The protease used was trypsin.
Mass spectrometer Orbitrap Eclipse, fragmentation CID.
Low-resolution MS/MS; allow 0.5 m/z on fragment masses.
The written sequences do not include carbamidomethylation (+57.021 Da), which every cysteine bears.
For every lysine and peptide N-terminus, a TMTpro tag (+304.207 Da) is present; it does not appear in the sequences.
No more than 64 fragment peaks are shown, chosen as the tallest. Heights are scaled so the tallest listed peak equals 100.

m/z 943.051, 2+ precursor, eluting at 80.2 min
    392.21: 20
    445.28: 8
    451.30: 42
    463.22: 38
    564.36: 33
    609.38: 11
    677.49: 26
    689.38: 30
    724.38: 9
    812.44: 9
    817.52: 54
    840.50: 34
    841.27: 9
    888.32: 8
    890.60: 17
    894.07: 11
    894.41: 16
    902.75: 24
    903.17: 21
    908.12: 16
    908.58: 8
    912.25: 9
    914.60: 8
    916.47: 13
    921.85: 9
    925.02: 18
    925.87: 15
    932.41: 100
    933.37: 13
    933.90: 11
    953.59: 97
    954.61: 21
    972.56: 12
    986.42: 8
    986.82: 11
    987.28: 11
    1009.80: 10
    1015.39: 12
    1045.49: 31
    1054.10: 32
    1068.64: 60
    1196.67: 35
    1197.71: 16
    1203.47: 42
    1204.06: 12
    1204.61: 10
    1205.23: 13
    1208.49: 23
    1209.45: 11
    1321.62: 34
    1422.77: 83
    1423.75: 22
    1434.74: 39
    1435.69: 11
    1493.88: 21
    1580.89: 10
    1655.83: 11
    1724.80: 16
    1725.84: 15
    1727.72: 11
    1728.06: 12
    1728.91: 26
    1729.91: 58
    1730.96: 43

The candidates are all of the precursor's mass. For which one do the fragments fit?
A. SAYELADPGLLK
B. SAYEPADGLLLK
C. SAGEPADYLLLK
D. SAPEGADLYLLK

Answer: D

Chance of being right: 0.99
Interpreted peaks: 392.21 b1, 445.28 b2-H2O, 451.30 y1, 463.22 b2, 564.36 y2, 677.49 y3, 689.38 b4, 817.52 b6, 840.50 y4, 932.41 b7, 933.37 b7 13C, 933.90 p-H2O(2+), 953.59 y5, 954.61 y5 13C, 1045.49 b8, 1068.64 y6, 1196.67 y8, 1197.71 y8 13C, 1208.49 b9, 1209.45 b9 13C, 1321.62 b10, 1422.77 y10, 1423.75 y10 13C, 1434.74 b11, 1435.69 b11 13C, 1493.88 y11